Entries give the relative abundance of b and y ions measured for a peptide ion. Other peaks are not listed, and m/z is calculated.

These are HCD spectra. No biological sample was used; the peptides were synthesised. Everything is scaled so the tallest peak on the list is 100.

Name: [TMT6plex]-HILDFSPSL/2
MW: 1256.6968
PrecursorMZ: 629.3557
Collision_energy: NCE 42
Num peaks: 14
110.071 2 immonium H
132.102 4 y1
219.134 25 y2
316.187 38 y3
354.716 36 b4(2+)
367.229 100 b1
403.219 2 y4
428.250 1 b5(2+)
471.766 1 b6(2+)
480.313 60 b2
593.397 20 b3
708.424 75 b4
855.493 9 b5
942.525 5 b6

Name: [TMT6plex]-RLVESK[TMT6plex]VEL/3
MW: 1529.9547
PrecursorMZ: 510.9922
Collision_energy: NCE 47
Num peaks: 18
132.102 48 y1
193.639 100 b1(2+)
250.181 22 b2(2+)
261.145 4 y2
299.716 15 b3(2+)
364.237 54 b4(2+)
386.271 54 b1
407.753 27 b5(2+)
499.355 6 b2
586.382 18 b6(2+)
598.424 10 b3
717.471 5 y4
727.466 23 b4
804.503 9 y5
814.498 45 b5
933.545 5 y6
1032.614 4 y7
1145.698 1 y8

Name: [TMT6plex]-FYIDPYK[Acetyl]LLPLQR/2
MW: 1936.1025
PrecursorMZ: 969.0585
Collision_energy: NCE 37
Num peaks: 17
175.119 44 y1
303.178 8 y2
377.239 100 b1
416.262 2 y3
513.314 39 y4
540.302 57 b2
599.821 3 b7(2+)
626.398 10 y5
653.386 17 b3
739.482 7 y6
768.413 85 b4
865.466 2 b5
909.588 4 y7
1028.529 7 b6
1072.651 2 y8
1169.704 72 y9
1198.635 3 b7